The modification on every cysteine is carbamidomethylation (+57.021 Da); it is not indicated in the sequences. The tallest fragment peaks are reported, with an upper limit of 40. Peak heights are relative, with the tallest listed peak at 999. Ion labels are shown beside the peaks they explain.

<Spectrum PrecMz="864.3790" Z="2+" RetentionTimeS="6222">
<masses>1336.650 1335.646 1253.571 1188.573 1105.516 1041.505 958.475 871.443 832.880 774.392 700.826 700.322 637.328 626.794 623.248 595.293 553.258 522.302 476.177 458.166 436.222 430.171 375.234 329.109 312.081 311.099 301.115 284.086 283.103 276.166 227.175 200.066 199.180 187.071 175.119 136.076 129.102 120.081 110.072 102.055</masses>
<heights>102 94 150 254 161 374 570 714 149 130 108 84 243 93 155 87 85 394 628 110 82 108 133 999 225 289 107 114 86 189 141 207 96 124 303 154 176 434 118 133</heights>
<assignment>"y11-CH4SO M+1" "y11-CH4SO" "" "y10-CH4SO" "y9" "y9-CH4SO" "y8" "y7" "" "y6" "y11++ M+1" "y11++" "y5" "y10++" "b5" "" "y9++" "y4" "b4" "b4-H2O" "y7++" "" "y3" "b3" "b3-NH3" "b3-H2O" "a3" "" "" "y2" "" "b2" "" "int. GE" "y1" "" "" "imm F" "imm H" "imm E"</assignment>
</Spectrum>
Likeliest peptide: [Formyl]-NGEFFM[Oxidation]SPHDFVTR
Match probability: 0.90
Molecular formula: C77H106N20O24S
Calculated mass: 1726.7410 Da
Intensity explained: 86%
Bond coverage: 12 of 13
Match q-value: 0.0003

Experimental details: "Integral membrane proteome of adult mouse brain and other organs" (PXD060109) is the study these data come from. Organism of origin: Mus musculus. Sample details: genotype: wild type; material: heart; extract: integral membrane fraction (carbonate-extracted); time: adult. Peptides were generated by digestion with trypsin.